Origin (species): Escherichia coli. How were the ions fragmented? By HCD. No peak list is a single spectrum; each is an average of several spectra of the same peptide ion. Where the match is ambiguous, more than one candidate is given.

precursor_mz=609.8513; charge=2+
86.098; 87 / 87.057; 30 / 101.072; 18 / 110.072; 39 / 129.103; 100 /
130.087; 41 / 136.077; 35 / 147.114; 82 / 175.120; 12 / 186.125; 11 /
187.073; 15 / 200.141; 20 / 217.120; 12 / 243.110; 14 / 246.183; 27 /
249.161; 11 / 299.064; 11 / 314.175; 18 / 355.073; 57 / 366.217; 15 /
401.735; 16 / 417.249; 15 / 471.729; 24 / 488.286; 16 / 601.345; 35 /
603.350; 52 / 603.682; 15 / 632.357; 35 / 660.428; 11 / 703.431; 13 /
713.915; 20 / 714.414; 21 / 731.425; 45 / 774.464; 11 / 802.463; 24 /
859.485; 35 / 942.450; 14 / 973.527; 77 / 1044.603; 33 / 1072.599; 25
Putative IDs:
  RAFSGIVAGNVK - 99%
Mods: none | Calculated monoisotopic mass: 1217.6881 Da | Backbone bonds with an ion: 6 of 11 | Protein: Pyrimidine/purine nucleotide 5'-monophosphate nucleosidase (ppnN, P0ADR8) | Species: Escherichia coli | Order taken from the database: R1-I6
Identified fragments:
- 86.098: immonium L/I
- 87.057: immonium N
- 129.103: y(1)-H2O+
- 130.087: y(1)-NH3+
- 147.114: y(1)+
- 243.110: int(AGN)
- 246.183: y(2)+
- 366.217: b(7)++
- 401.735: b(8)++
- 417.249: y(4)+
- 488.286: y(5)+
- 601.345: precursor-NH3++
- 632.357: b(6)+
- 703.431: a(7)+
- 731.425: b(7)+
- 774.464: a(8)+
- 802.463: b(8)+
- 859.485: b(9)+
- 973.527: b(10)+
- 1044.603: a(11)+
- 1072.599: b(11)+